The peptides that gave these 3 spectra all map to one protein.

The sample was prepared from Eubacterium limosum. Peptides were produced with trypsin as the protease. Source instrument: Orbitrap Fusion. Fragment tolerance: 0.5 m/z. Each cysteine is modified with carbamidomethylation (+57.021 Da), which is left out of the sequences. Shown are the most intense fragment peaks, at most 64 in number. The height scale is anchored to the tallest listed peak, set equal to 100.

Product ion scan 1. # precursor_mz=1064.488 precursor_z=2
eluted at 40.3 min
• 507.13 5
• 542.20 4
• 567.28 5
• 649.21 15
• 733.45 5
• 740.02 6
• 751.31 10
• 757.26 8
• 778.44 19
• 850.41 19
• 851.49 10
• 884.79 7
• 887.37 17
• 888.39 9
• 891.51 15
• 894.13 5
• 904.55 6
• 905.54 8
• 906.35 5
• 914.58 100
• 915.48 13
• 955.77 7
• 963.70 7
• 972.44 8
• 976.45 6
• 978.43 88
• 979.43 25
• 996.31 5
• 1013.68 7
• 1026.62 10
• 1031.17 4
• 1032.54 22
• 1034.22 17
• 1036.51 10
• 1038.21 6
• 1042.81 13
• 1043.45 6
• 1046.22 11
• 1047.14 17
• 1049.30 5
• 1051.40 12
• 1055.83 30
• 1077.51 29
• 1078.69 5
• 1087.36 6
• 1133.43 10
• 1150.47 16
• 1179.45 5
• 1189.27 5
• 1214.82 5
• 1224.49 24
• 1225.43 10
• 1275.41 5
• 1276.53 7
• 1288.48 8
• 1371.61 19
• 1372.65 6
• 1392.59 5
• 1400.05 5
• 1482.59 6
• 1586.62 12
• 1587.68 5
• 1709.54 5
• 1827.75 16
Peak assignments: 649.21 = y(5), 778.44 = y(6), 891.51 = y(7), 978.43 = y(8), 1077.51 = y(9), 1224.49 = y(10), 1371.61 = y(11), 1586.62 = y(13), 1827.75 = y(16), 914.58 = y(16)(2+), 542.20 = b(6), 757.26 = b(8), 1051.40 = b(10), 1150.47 = b(11), 1709.54 = b(16), 1482.59 = y(12)-17, 887.37 = b(9)-17, 1133.43 = b(11)-17, 888.39 = b(9)-17 isotope, 979.43 = y(8) isotope, 1078.69 = y(9) isotope, 1225.43 = y(10) isotope, 1372.65 = y(11) isotope, 1587.68 = y(13) isotope
Possible peptides:
  QGDPGSSQFFVSLEDDLMR, 99%

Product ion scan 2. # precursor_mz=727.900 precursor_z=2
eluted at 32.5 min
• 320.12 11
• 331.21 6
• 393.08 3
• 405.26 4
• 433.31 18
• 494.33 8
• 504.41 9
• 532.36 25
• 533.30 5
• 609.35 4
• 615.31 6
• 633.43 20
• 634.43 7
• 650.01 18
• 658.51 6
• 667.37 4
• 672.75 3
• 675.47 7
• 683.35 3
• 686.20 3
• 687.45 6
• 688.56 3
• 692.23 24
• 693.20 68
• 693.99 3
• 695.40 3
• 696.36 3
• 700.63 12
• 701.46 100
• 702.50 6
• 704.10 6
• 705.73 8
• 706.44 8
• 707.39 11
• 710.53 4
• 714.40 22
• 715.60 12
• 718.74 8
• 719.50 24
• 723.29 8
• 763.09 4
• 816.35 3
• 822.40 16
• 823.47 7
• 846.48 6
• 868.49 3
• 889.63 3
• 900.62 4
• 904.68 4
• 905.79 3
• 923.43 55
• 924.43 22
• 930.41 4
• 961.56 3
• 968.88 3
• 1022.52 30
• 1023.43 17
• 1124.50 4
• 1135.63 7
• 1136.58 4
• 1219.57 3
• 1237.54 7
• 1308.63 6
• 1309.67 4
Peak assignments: 331.21 = y(3), 494.33 = y(4), 609.35 = y(5), 723.29 = y(6), 822.40 = y(7), 923.43 = y(8), 1022.52 = y(9), 1135.63 = y(10), 650.01 = y(11)(2+), 320.12 = b(3), 433.31 = b(4), 532.36 = b(5), 633.43 = b(6), 846.48 = b(8), 961.56 = b(9), 1124.50 = b(10), 1237.54 = b(11), 1308.63 = b(12), 615.31 = b(6)-18, 714.40 = b(7)-18, 1219.57 = b(11)-18, 405.26 = a(4), 504.41 = a(5), 718.74 = precursor-18(2+), 533.30 = b(5) isotope, 634.43 = b(6) isotope, 823.47 = y(7) isotope, 924.43 = y(8) isotope, 1023.43 = y(9) isotope, 1136.58 = y(10) isotope, 1309.67 = b(12) isotope
Possible peptides:
  GVYIVTVNDYLAK, 99%

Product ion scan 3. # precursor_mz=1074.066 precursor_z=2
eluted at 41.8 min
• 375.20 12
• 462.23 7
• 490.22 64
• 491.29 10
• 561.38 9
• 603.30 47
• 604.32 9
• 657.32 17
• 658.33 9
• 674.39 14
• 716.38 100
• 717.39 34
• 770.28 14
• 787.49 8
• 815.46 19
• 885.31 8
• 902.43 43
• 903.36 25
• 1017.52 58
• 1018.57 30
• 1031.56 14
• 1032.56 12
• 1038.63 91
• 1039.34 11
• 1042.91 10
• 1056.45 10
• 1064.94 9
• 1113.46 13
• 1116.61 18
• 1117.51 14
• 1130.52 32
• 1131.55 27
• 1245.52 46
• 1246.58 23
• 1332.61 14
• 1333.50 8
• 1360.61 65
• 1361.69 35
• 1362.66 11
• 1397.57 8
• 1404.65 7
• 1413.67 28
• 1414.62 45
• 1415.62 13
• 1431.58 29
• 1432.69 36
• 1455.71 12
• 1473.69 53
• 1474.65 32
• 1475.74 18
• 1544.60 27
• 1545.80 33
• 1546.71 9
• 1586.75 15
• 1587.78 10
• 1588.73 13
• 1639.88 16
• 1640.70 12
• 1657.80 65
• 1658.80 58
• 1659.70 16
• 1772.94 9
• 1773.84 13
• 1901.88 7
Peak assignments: 375.20 = y(3), 603.30 = y(5), 716.38 = y(6), 815.46 = y(7), 1017.52 = y(9), 1116.61 = y(10), 1245.52 = y(11), 1360.61 = y(12), 1473.69 = y(13), 1586.75 = y(14), 1657.80 = y(15), 561.38 = b(5), 674.39 = b(6), 787.49 = b(7), 1031.56 = b(9), 1130.52 = b(10), 1332.61 = b(12), 1431.58 = b(13), 1772.94 = b(16), 1901.88 = b(17), 1455.71 = y(13)-18, 657.32 = b(6)-17, 770.28 = b(7)-17, 1113.46 = b(10)-17, 1413.67 = b(13)-18, 1414.62 = b(13)-17, 1639.88 = b(15)-18, 462.23 = a(4), 490.22 = y(4) or b(4), 885.31 = y(8)-17 or b(8)-17, 902.43 = y(8) or b(8), 1064.94 = precursor-18(2+), 604.32 = y(5) isotope, 658.33 = b(6)-17 isotope, 717.39 = y(6) isotope, 1018.57 = y(9) isotope, 1117.51 = y(10) isotope, 1131.55 = b(10) isotope, 1246.58 = y(11) isotope, 1333.50 = b(12) isotope, 1361.69 = y(12) isotope, 1415.62 = b(13)-17 isotope, 1474.65 = y(13) isotope, 1587.78 = y(14) isotope, 1640.70 = b(15)-18 isotope, 1658.80 = y(15) isotope
Possible peptides:
  VLNYAIIDEVDSVLIDEAR, 99%

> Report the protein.
Protein translocase subunit SecA (secA, A0ABT5UN56).

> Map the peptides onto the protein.
GVYIVTVNDYLAK (122-134), VLNYAIIDEVDSVLIDEAR (199-217), QGDPGSSQFFVSLEDDLMR (544-562).

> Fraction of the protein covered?
51 out of 851 residues (6%).